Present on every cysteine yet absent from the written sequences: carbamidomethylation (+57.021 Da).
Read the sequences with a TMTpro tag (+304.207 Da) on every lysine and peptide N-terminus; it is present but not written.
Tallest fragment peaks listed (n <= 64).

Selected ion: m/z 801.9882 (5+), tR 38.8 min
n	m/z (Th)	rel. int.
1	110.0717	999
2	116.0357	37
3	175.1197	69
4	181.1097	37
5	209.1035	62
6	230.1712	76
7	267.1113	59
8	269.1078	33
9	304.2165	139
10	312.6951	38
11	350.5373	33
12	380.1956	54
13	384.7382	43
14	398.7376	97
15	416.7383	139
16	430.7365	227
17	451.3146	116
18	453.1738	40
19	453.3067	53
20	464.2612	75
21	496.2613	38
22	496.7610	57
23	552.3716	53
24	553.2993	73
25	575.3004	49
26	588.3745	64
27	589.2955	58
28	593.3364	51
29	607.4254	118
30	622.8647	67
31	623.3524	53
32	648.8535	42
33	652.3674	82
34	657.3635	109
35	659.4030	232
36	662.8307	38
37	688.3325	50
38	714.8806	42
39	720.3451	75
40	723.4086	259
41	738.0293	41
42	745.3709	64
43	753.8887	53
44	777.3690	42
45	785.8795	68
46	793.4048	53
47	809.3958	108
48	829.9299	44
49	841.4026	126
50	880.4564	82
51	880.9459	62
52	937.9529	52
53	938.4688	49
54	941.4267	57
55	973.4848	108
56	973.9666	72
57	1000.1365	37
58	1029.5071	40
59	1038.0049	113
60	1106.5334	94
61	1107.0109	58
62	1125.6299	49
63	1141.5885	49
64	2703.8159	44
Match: M(ox)TVAHMWFDNQIHEADTTEDQSGATFDKR, probability 99%
PTMs: oxidation on M1
Calculated monoisotopic mass: 4004.8918 Da
Backbone bonds with an ion: 21 of 28
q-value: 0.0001
Taxon: Mus musculus
Precursor neutral mass: 4004.905 Da
Peak assignments:
imm H 110.07
y1 175.12
int(AH-CO) 181.11
int(AH) 209.10
int(HE) 267.11
int(HM) 269.11
y2^2+ 304.22
int(IHE) 380.20
b5^2+ 430.74
int(HEAD) 453.17
b6^2+ 496.26
b2 553.30
b3-CH4SO 588.37
b7^2+ 589.30
y8^2+ 593.34
y2 607.43
y9-NH3^2+ 648.85
b3 652.37
y9^2+ 657.36
b8^2+ 662.83
y10^2+ 714.88
b9^2+ 720.35
b4 723.41
y17^3+ 738.03
b10^2+ 777.37
y12^2+ 829.93
b11^2+ 841.40
y13^2+ 880.46
y14^2+ 937.95
y15^2+ 973.48
y16-NH3^2+ 1029.51
y16^2+ 1038.00
y17^2+ 1106.53

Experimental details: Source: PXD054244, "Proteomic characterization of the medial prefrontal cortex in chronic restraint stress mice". Taxon: Mus musculus. Sample conditions: material: medial prefrontal cortex. The protein sample was treated with trypsin for digestion. Data were collected on Orbitrap Fusion Lumos.